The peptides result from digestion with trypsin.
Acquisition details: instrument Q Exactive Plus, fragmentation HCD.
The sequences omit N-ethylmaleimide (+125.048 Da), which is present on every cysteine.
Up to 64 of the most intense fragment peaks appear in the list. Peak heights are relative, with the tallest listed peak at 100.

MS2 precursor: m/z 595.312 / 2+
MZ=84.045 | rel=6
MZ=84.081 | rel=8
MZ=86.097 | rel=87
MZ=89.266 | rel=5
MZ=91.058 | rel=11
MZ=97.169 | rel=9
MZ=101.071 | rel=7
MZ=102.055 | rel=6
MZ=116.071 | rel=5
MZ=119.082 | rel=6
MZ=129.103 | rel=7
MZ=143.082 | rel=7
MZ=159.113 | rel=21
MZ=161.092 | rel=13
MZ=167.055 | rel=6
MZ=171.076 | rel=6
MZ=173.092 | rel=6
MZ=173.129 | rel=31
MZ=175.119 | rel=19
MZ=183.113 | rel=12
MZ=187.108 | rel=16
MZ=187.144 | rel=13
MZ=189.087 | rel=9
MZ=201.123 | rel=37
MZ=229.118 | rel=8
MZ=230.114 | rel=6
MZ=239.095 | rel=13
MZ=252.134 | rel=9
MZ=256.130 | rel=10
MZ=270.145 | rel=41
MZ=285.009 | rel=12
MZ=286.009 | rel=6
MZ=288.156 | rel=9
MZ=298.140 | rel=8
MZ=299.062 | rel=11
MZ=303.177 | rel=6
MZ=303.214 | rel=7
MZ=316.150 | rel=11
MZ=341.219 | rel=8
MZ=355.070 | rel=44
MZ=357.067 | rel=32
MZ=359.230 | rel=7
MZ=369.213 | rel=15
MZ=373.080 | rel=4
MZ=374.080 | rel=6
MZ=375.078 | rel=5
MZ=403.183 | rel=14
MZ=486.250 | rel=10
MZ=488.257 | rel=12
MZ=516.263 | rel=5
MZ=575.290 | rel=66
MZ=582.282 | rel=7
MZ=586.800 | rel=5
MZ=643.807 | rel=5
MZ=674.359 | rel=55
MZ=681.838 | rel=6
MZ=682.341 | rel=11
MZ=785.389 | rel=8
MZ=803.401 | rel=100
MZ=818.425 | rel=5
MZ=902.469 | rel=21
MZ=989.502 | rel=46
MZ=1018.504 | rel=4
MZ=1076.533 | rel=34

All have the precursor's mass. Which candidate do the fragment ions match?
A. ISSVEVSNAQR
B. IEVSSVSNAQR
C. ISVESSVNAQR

A. In terms of matched b and y ions, the counts are 12 for A, 7 for B and 8 for C.

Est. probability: 0.99
Annotated peaks: 84.045 is immonium E-H2O | 86.097 is immonium L/I | 101.071 is immonium Q | 102.055 is immonium E | 159.113 is int SV-CO | 173.129 is a2 | 175.119 is y1 | 183.113 is b2-H2O | 187.108 is int SV | 201.123 is b2 | 229.118 is int VE | 270.145 is b3-H2O | 288.156 is b3 | 298.140 is int SVE-H2O | 303.177 is y2 | 316.150 is int SVE | 369.213 is b4-H2O | 403.183 is int SSVE | 486.250 is y9-H2O++ | 488.257 is y4 | 516.263 is b5 | 575.290 is y5 | 586.800 is prec-NH3++ | 674.359 is y6 | 785.389 is y7-H2O | 803.401 is y7 | 902.469 is y8 | 989.502 is y9 | 1076.533 is y10